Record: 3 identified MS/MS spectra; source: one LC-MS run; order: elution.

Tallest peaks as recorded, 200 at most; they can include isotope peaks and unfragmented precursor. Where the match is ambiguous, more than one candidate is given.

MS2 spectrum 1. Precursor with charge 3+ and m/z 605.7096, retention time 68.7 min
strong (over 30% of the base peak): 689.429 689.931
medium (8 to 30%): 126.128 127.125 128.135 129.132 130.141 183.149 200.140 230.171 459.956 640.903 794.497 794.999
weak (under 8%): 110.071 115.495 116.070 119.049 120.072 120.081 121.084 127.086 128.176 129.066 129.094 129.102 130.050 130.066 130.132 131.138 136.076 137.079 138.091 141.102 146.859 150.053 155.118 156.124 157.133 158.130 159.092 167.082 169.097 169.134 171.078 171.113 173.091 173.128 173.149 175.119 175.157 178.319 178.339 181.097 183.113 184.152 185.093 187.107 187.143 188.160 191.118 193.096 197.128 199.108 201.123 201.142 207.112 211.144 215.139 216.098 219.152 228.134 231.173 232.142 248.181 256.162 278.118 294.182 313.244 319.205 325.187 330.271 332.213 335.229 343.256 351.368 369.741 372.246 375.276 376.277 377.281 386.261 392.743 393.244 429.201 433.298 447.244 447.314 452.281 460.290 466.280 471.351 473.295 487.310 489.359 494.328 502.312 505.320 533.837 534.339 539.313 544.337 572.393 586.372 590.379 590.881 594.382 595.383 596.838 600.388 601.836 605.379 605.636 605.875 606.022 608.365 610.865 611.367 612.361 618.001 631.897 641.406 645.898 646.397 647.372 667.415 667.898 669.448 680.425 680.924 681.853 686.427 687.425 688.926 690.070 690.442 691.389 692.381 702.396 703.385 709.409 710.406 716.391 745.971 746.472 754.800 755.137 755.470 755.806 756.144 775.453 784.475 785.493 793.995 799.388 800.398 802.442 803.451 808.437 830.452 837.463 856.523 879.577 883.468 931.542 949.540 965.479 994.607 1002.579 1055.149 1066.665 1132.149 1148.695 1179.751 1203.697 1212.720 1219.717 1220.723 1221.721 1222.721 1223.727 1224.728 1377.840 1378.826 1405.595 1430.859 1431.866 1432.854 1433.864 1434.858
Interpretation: NIPIPTLK[TMT6plex]DFAK[TMT6plex]
Confidence in the match: almost certain, 99%
Assigned peaks: F immonium = 120.081 | F immonium+i = 121.084 | reporter = 126.128 | reporter = 127.125 | reporter = 128.135 | reporter = 129.132 | reporter = 130.132 | reporter = 130.141 | reporter = 131.138 | int. PT-CO = 171.113 | int. PT-H2O = 181.097 | int. IP-CO = 183.149 | int. IP-CO+i = 184.152 | int. TL-CO = 187.143 | int. TL-H2O = 197.128 | int. PT = 199.108 | a2 = 200.140 | a2+i = 201.142 | int. IP = 211.144 | int. TL = 215.139 | b2 = 228.134 | intact tag = 230.171 | intact tag+i = 231.173 | b3 = 325.187 | y1 = 376.277 | y1+i = 377.281 | y2 = 447.314 | int. LK[TMT6plex] = 471.351 | int. K[TMT6plex]D = 473.295 | y5²⁺ = 533.837 | y5²⁺+i = 534.339 | int. TLK[TMT6plex] = 572.393 | y6²⁺ = 590.379 | y6²⁺+i = 590.881 | y3 = 594.382 | y3+i = 595.383 | y7-H2O²⁺ = 631.897 | y7²⁺ = 640.903 | y7²⁺+i = 641.406 | int. PTLK[TMT6plex] = 669.448 | y8-H2O²⁺ = 680.425 | y8-H2O²⁺+i = 680.924 | int. TLK[TMT6plex]D = 687.425 | y8²⁺ = 689.429 | y8²⁺+i = 689.931 | y4-NH3 = 692.381 | y4 = 709.409 | y4+i = 710.406 | y9²⁺ = 745.971 | y9²⁺+i = 746.472 | int. PTLK[TMT6plex]D = 784.475 | y10-H2O²⁺ = 785.493 | y10²⁺ = 794.497 | y10²⁺+i = 794.999 | int. PTLK[TMT6plex]DF = 931.542 | y5 = 1066.665 | y6 = 1179.751 | y8 = 1377.840

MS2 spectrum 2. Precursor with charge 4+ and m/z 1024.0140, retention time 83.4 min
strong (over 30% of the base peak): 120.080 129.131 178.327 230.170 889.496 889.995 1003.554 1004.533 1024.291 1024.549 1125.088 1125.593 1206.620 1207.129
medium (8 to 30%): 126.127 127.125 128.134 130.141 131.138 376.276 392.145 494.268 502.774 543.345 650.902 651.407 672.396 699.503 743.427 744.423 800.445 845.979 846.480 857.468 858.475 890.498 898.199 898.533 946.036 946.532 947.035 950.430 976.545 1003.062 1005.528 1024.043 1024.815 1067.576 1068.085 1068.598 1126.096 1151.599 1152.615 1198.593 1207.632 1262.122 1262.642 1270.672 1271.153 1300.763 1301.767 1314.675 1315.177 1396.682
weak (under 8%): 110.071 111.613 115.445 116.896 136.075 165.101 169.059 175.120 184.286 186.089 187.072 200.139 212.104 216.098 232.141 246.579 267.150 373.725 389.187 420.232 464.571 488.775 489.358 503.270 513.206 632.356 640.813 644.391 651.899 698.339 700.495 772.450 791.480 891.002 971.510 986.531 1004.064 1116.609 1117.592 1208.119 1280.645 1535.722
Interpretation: K[TMT6plex]GQEAGGFFEDASQYDENLSFQDMNLSRPLLK[TMT6plex]
Confidence in the match: almost certain, 99%
Assigned peaks: F immonium = 120.080 | reporter = 126.127 | reporter = 127.125 | reporter = 128.134 | reporter = 129.131 | reporter = 130.141 | reporter = 131.138 | Y immonium = 136.075 | int. GQ = 186.089 | int. DA = 187.072 | int. SQ = 216.098 | intact tag = 230.170 | y1 = 376.276 | int. FED = 392.145 | b7-H2O²⁺ = 420.232 | y2 = 489.358 | b8-NH3²⁺ = 494.268 | b8²⁺ = 502.774 | b3 = 543.345 | a4 = 644.391 | y9²⁺ = 650.902 | y9²⁺+i = 651.407 | b4 = 672.396 | b11²⁺ = 698.339 | y4 = 699.503 | b5 = 743.427 | b5+i = 744.423 | y11²⁺ = 772.450 | b6 = 800.445 | y12²⁺ = 845.979 | y12²⁺+i = 846.480 | b7 = 857.468 | b7+i = 858.475 | y13²⁺ = 889.496 | y13²⁺+i = 889.995 | y13²⁺+2i = 890.498 | y13²⁺+3i = 891.002 | y14²⁺ = 946.036 | y14²⁺+i = 946.532 | y14²⁺+2i = 947.035 | a8 = 976.545 | b8-H2O = 986.531 | y15²⁺ = 1003.062 | b8 = 1004.533 | b8+i = 1005.528 | y16²⁺ = 1067.576 | y16²⁺+i = 1068.085 | y17²⁺ = 1125.088 | y17²⁺+i = 1125.593 | y17²⁺+2i = 1126.096 | b9 = 1151.599 | y18²⁺ = 1206.620 | y18²⁺+i = 1207.129 | y18²⁺+2i = 1207.632 | y19-NH3²⁺ = 1262.122 | b10-H2O = 1262.642 | y19²⁺ = 1270.672 | b10 = 1280.645 | b13-H2O = 1535.722

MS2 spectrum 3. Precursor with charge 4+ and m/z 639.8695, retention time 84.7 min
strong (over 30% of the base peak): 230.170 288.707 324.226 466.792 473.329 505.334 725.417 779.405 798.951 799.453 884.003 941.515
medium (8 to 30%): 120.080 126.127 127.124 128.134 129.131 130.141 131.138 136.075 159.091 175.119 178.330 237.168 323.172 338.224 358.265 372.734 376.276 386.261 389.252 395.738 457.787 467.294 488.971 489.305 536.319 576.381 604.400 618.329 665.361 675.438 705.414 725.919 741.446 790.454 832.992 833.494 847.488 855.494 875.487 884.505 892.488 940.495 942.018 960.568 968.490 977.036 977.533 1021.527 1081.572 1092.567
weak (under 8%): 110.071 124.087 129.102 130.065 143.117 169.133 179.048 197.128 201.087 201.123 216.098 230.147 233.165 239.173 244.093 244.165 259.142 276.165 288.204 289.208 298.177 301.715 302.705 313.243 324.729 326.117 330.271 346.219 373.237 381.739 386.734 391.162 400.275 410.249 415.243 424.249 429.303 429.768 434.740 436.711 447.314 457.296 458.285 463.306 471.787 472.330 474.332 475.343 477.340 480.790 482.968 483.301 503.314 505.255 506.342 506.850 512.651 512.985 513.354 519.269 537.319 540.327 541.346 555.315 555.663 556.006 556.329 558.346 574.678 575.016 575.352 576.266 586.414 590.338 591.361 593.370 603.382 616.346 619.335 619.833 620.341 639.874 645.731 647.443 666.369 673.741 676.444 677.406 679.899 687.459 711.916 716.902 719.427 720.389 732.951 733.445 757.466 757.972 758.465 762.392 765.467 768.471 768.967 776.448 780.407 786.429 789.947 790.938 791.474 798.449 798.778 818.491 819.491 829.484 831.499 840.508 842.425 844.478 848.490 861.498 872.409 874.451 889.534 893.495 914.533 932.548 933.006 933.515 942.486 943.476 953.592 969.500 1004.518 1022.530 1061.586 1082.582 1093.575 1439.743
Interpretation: K[TMT6plex]FVADGIFK[TMT6plex]AELNEFLTR
Confidence in the match: almost certain, 99%
Assigned peaks: F immonium = 120.080 | reporter = 126.127 | reporter = 127.124 | reporter = 128.134 | reporter = 129.131 | reporter = 130.141 | reporter = 131.138 | y1 = 175.119 | int. AE = 201.087 | int. NE-CO = 216.098 | intact tag = 230.170 | int. NE = 244.093 | b2-H2O²⁺ = 244.165 | y2-NH3 = 259.142 | y2 = 276.165 | b3²⁺ = 302.705 | a1 = 330.271 | b4²⁺ = 338.224 | b5-H2O²⁺ = 386.734 | y3 = 389.252 | int. NEF = 391.162 | b5²⁺ = 395.738 | b6-H2O²⁺ = 415.243 | b6²⁺ = 424.249 | int. K[TMT6plex]A = 429.303 | b7-H2O²⁺ = 471.787 | a2 = 477.340 | b7²⁺ = 480.790 | b9³⁺ = 488.971 | b9³⁺+i = 489.305 | b2 = 505.334 | b2+i = 506.342 | b10³⁺ = 512.651 | b10³⁺+i = 512.985 | y4 = 536.319 | y4+i = 537.319 | b11³⁺ = 555.663 | int. K[TMT6plex]AE = 558.346 | b3 = 604.400 | prec⁴⁺ = 639.874 | a4 = 647.443 | y5 = 665.361 | y5+i = 666.369 | b4 = 675.438 | b4+i = 676.444 | int. FK[TMT6plex]AE = 705.414 | y10-NH3²⁺ = 716.902 | y10²⁺ = 725.417 | y10²⁺+i = 725.919 | b9²⁺ = 732.951 | b10²⁺ = 768.471 | b10²⁺+i = 768.967 | y6 = 779.405 | y6+i = 780.407 | y11-H2O²⁺ = 789.947 | y11²⁺ = 798.951 | y11²⁺+i = 799.453 | a6 = 819.491 | b6-H2O = 829.484 | b11²⁺ = 832.992 | b11²⁺+i = 833.494 | b6 = 847.488 | b6+i = 848.490 | y12²⁺ = 855.494 | y13-NH3²⁺ = 875.487 | y13²⁺ = 884.003 | y13²⁺+i = 884.505 | b12²⁺ = 889.534 | y7 = 892.488 | y7+i = 893.495 | y14-NH3²⁺ = 933.006 | y14-NH3²⁺+i = 933.515 | y14²⁺ = 941.515 | y14²⁺+i = 942.018 | b7 = 960.568 | y15²⁺ = 977.036 | y15²⁺+i = 977.533 | y8 = 1021.527 | y8+i = 1022.530 | y9 = 1092.567 | y9+i = 1093.575

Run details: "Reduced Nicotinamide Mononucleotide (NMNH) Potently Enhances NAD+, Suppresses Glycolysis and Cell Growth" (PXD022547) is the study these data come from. The sample derives from Homo sapiens. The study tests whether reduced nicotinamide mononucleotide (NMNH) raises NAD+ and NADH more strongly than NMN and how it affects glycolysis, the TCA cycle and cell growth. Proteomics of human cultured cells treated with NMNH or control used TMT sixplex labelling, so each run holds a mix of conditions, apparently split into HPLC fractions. Sample conditions: material: cultured cells. Digested with trypsin. Spectra were recorded on Orbitrap Fusion Lumos using HCD fragmentation.